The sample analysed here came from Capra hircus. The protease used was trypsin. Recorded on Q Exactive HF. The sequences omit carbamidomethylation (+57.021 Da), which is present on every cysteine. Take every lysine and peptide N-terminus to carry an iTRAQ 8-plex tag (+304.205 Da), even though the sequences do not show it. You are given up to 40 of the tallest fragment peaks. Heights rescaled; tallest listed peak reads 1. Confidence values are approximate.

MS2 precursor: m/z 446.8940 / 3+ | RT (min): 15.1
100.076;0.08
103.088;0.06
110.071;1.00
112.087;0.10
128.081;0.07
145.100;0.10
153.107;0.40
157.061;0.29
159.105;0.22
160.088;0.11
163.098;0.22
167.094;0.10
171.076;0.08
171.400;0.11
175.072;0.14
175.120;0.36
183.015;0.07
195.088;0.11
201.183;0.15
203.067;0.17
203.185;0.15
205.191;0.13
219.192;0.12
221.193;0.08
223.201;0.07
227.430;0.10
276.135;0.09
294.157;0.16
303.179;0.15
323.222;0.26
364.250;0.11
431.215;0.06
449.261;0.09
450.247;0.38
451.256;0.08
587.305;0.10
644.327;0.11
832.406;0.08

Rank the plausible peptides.
SDTSGHFQR
Reliability: 99%

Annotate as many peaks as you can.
{"110.07": "immonium H", "112.09": "immonium R-NH3", "175.12": "y1", "294.16": "y4++", "303.18": "y2", "364.25": "a1", "450.25": "y3", "587.31": "y4", "644.33": "y5", "832.41": "y7"}